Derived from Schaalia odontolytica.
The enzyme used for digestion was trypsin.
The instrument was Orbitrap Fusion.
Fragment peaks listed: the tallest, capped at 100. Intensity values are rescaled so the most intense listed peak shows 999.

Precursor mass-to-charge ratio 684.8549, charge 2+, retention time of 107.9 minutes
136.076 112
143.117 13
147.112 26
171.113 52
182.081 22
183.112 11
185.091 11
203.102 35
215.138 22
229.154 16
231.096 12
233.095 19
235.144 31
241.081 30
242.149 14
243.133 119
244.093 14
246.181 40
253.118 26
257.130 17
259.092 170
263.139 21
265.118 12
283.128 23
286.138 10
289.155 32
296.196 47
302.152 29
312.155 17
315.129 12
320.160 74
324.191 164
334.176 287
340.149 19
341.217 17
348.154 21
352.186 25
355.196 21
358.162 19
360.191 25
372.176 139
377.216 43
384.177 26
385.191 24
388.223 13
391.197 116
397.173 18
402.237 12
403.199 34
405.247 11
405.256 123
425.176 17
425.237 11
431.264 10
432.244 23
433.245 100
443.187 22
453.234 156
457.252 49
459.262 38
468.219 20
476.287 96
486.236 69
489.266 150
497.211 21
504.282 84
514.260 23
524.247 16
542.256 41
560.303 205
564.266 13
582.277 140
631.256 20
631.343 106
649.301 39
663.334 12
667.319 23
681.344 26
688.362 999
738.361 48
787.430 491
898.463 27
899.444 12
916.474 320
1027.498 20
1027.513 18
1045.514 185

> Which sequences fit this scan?
#1 [-17.0265]-QVIEEVGAAGGEVK [99%]

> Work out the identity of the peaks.
y1 147.112
y2 246.181
y4 432.244
y5 489.266
y6 560.303
y7 631.343
y8 688.362
y9 787.430
y10 916.474
y11 1045.514
b3 324.191
b4 453.234
b5 582.277
b6 681.344
b7 738.361
y2-NH3 229.154
y10-H2O 898.463
y10-NH3 899.444
y11-H2O 1027.513
y11-H2O++ 514.260
b5-H2O 564.266
b6-H2O 663.334
a2 183.112
a3 296.196
a4 425.237
internal IE-CO 215.138
internal EE-CO 231.096
internal EE-H2O 241.081
internal IE 243.133
internal GGE 244.093
internal EE 259.092
internal EVG 286.138
internal AGGE 315.129
internal EEV-H2O 340.149
internal EEV 358.162
internal IEE 372.176

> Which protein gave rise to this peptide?
GMP synthase [glutamine-hydrolyzing] (guaA_1, A0A2X0VL45), residues 333 to 346 (not unique: other genes encoding it, 1).

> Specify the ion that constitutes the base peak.
It is y8 at m/z 688.362: the last 8 residues (GAAGGEVK), charge 1+.

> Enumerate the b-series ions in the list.
b3, b4, b5, b6 and b7.

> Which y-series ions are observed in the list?
y1, y2, y4, y5, y6, y7, y8, y9, y10 and y11.